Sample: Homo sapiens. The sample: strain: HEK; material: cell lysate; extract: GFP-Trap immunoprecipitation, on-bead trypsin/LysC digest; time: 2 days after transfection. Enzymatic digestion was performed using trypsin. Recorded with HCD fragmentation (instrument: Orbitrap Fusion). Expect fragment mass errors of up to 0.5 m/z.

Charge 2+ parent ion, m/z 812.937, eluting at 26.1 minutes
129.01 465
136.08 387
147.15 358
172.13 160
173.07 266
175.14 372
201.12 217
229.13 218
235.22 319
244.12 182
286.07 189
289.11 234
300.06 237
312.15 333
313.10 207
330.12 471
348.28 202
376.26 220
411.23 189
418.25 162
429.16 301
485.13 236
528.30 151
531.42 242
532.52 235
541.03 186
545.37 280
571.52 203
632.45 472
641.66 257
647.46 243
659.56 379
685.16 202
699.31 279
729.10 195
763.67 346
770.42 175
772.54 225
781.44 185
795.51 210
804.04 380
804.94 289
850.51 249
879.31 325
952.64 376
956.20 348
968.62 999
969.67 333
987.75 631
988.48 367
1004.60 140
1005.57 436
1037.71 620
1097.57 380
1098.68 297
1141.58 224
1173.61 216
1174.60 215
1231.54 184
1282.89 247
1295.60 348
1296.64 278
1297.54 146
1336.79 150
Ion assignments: {"175.14": "y1", "289.11": "y2", "418.25": "y3", "531.42": "y4", "659.56": "y5", "772.54": "y6", "968.62": "y8", "485.13": "y8(2+)", "1097.57": "y9", "1282.89": "y11", "763.67": "y13(2+)", "229.13": "b2", "528.30": "b5", "1336.79": "b12", "201.12": "a2", "804.04": "precursor-18(2+)", "969.67": "y8+i", "1098.68": "y9+i"}
Proposed sequence: VENGQEPVIKLENR
Match confidence: 99%
PTMs: none
Chemical formula: C69H117N21O24
Calculated monoisotopic mass: 1623.8580 Da
Explained intensity: 30%
Bonds covered: 11 of 13
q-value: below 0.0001
Source protein: Double-stranded RNA-specific adenosine deaminase (ADAR, P55265)
Organism: Homo sapiens
Neutral mass: 1623.859 Da
Residues the ladder does not order: G4-Q5, P7-V8